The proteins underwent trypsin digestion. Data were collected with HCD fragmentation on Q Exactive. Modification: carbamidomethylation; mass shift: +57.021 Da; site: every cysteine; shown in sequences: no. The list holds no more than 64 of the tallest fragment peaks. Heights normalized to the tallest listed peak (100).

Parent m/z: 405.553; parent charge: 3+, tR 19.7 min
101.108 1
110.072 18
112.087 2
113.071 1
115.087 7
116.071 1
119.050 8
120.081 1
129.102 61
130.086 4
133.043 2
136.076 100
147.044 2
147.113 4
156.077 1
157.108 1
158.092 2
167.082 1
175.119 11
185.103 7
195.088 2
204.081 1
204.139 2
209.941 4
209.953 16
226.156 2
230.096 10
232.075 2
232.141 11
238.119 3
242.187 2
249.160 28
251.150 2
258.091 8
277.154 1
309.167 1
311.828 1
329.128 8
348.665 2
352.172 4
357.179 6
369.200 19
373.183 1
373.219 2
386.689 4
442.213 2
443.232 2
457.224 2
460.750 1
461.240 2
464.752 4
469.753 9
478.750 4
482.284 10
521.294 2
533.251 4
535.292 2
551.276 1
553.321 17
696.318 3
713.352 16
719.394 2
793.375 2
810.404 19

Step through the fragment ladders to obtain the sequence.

Precursor neutral mass is 1213.637 Da (m/z 405.553, charge state 3+).

Beginning at water plus a proton (19.018), read the y ions from the C-terminus:
y1 175.119: +156.101 = R
y2 232.141: +57.022 = G
y3 369.200: +137.059 = H
y4 482.284: +113.084 = L/I
y5 553.321: +71.037 = A
y6 713.352: +160.031 = C(+57.02)
y7 810.404: +97.052 = P
Intact peptide (MH+) less the final y ion: 404.24 = residues left unassigned

Sequence with mass gaps: <gap 404.24>PCALHGR. L = Leu or Ile.

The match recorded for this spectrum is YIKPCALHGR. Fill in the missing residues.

The gap of 404.24 is YIK, calculated 404.242.
Calculated mass 1213.639 Da; observed 1213.637 Da.

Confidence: secure, 99%
Ion assignments: imm Y 136.076 | a2 249.160 | y3 369.200 | y7 810.404 | imm H 110.072 | y5 553.321 | y6 713.352 | y1 175.119 | y2 232.141 | int(PC-CO) 230.096 | y4 482.284 | y8 2+ 469.753 | int(PC) 258.091 | int(PCA) 329.128 | y3 2+ 185.103 | y6 2+ 357.179 | y3-NH3 352.172 | y6-NH3 696.318 | y8-NH3 2+ 461.240 | int(HG) 195.088 | int(IK) 242.187 | int(CA) 232.075 | imm C(cam) 133.043 | imm R-NH3 112.087 | int(KP) 226.156 | int(PCAL) 442.213 | int(LH) 251.150 | y1-NH3 158.092 | y6-NH3 2+ 348.665 | int(KPCA) 457.224 | y7-NH3 793.375 | b2 277.154 | int(CA-CO) 204.081 | imm K 101.108 | y1-H2O 157.108